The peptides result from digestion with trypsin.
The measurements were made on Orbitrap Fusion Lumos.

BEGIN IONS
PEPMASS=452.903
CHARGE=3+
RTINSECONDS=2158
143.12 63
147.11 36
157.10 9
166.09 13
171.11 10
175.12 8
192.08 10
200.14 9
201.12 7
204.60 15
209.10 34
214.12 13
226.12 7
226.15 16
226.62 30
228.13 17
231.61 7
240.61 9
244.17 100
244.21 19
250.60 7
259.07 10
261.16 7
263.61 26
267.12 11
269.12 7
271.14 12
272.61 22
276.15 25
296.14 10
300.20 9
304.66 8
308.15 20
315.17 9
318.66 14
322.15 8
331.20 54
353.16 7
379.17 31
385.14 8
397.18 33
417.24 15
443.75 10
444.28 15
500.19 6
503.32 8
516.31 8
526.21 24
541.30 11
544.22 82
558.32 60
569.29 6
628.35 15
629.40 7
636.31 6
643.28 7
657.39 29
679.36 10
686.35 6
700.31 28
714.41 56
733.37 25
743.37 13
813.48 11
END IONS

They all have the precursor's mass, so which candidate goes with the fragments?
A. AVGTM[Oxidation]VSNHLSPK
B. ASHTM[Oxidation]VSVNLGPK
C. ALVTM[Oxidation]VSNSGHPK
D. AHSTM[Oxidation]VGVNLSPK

D.

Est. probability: 99%
Peak labels:
147.11 y1
157.10 y3-H2O++
200.14 NL-CO internal
201.12 LS internal
209.10 b2
214.12 VN internal
226.15 y2-H2O
228.13 NL internal
244.17 y2
263.61 b5-H2O++
271.14 GVN internal
272.61 b5++
296.14 b3
315.17 NLS internal
322.15 b6++
331.20 y3
379.17 b4-H2O
397.18 b4
444.28 y4
526.21 b5-H2O
541.30 y5-NH3
544.22 b5
558.32 y5
636.31 b7-CH4SO
643.28 b6
657.39 y6
700.31 b7
714.41 y7
813.48 y8